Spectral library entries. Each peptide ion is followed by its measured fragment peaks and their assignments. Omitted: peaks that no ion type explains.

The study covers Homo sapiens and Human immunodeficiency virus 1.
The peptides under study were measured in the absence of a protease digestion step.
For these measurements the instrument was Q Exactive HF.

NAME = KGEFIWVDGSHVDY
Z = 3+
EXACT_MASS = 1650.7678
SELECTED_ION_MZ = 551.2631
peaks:
120.081,999 imm. F
136.076,362 imm. Y
159.092,446 imm. W
182.081,265 y1
223.108,46 b4-NH3^2
282.120,50 internal GSH
315.167,44 b3
381.189,67 internal GSHV
397.147,150 internal DGSH
462.235,113 b4
533.236,77 y4
547.324,109 a5
575.320,483 b5
677.290,144 y6
733.404,70 a6
761.399,499 b6
774.307,52 y7-H2O
792.317,393 y7
891.385,145 y8
How sure: 99%

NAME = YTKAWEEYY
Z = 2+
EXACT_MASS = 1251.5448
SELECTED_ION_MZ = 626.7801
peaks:
136.076,999 imm. Y
182.081,423 y1
237.123,45 a2
265.118,54 b2
345.145,191 y2
464.249,36 b4
650.330,38 b5
779.371,67 b6
890.403,97 b7-H2O
908.414,345 b7
988.442,66 y7
1053.464,35 b8-H2O
1071.477,121 b8
How sure: 99%